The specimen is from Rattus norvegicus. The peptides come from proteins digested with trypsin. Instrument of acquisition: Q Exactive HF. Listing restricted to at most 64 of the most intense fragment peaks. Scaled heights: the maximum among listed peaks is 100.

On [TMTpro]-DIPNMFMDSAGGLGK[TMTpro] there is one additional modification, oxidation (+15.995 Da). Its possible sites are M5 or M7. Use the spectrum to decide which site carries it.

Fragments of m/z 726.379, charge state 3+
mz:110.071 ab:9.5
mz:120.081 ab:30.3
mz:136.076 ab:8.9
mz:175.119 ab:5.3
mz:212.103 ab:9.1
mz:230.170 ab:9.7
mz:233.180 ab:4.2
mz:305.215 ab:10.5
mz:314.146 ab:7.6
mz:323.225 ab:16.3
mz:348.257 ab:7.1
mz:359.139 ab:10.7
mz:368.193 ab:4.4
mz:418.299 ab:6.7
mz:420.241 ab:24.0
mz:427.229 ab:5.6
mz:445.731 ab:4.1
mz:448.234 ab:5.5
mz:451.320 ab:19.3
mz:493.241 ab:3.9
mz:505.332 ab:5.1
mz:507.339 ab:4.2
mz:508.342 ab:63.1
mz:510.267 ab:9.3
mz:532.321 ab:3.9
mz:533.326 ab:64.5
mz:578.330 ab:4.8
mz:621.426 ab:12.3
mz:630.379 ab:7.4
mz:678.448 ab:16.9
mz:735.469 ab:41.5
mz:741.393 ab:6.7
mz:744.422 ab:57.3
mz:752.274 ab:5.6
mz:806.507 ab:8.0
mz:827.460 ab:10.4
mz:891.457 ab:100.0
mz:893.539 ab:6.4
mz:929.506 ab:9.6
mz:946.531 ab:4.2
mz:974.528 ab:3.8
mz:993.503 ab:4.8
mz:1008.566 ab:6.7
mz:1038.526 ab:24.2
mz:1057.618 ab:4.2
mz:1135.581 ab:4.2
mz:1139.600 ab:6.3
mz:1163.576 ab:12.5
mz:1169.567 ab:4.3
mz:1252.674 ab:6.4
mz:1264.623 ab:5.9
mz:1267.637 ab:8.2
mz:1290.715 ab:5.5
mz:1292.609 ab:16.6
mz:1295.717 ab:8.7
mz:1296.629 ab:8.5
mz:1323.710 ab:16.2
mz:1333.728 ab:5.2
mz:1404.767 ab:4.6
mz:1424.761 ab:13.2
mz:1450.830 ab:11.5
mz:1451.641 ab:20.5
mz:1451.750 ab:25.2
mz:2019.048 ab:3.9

The signal assigned to b5 at 891.457, b6 at 1038.526 and y9 at 1139.600 is compatible with M5 and not with M7. The answer is M5, corresponding to [TMTpro]-DIPNM[Oxidation]FMDSAGGLGK[TMTpro].

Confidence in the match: near certain
Marked peaks:
* 120.081 = F immonium
* 212.103 = internal-PN
* 305.215 = whole tag
* 359.139 = internal-PNM[Oxidation]
* 420.241 = b1
* 451.320 = y1
* 505.332 = a2
* 508.342 = y2
* 533.326 = b2
* 621.426 = y3
* 630.379 = b3
* 678.448 = y4
* 735.469 = y5
* 744.422 = b4
* 752.274 = internal-PNM[Oxidation]FMD
* 806.507 = y6
* 827.460 = b5-CH4SO
* 891.457 = b5
* 893.539 = y7
* 974.528 = b6-CH4SO
* 1008.566 = y8
* 1038.526 = b6
* 1139.600 = y9
* 1169.567 = b7